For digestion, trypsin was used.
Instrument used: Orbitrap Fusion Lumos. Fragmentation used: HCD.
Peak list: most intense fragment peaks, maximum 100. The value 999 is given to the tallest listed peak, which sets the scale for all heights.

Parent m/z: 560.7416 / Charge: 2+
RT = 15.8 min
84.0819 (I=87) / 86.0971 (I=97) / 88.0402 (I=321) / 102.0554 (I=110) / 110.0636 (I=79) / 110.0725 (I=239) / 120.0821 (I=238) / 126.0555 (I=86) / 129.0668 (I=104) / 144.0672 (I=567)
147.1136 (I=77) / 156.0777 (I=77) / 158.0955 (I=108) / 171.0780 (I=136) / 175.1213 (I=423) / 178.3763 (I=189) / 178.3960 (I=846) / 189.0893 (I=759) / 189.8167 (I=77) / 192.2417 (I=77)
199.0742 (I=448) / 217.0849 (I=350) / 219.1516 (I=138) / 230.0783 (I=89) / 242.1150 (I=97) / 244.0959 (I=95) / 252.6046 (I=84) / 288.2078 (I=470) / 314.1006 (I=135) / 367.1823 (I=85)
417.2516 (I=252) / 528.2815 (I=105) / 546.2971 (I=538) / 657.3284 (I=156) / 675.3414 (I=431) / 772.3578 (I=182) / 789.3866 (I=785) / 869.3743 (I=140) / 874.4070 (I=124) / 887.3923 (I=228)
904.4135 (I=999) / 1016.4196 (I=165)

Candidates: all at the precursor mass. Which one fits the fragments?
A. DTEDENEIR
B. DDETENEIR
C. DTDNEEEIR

The answer is C. The b and y ion matches total 5 for A, 3 for B and 8 for C.

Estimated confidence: 0.99
What each peak is: 86.10 is Imm-L/I, 88.04 is a1, 102.06 is Imm-E, 158.10 is y1-NH3, 175.12 is y1, 189.09 is a2, 199.07 is b2-H2O, 217.08 is b2, 230.08 is internal DN, 244.10 is internal NE, 288.21 is y2, 314.10 is b3-H2O, 417.25 is y3, 528.28 is y4-H2O, 546.30 is y4, 657.33 is y5-H2O, 675.34 is y5, 772.36 is y6-NH3, 789.39 is y6, 887.39 is y7-NH3, 904.41 is y7